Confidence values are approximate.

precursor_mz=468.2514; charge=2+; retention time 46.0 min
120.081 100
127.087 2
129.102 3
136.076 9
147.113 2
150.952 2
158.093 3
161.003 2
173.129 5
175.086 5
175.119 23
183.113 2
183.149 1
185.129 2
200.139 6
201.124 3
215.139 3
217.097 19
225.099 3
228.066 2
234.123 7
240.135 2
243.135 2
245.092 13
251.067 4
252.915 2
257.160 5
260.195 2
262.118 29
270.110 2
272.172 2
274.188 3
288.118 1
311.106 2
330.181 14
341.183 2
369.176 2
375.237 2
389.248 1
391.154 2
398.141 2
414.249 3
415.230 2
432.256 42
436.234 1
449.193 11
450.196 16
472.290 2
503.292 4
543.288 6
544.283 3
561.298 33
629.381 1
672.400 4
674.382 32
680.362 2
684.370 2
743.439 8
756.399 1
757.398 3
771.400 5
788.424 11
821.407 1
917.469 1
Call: FNIEGTVR [99%]
Mods: none
Formula: C41H66N12O13
Explained intensity: 68%
Bond coverage: 7 of 7
From protein: Cysteine desulfurase (GCM10007049_04710, A0A918PMX2)
Location: 372-379
Organism: Echinicola pacifica
Neutral mass: 934.488 Da
Peaks accounted for:
ion	m/z
imm. F	120.081
y(1)-NH3	158.093
TV-CO internal	173.129
y(1)	175.119
TV-H2O internal	183.113
TV internal	201.124
IE-CO internal	215.139
a(2)	234.123
IE internal	243.135
b(2)-NH3	245.092
y(2)-NH3	257.160
b(2)	262.118
EGT-H2O internal	270.110
y(2)	274.188
EGT internal	288.118
y(3)	375.237
y(4)-H2O	414.249
y(4)-NH3	415.230
y(4)	432.256
y(5)-H2O	543.288
y(5)	561.298
y(6)	674.382
y(7)-NH3	771.400
y(7)	788.424

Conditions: The peptides result from digestion with trypsin.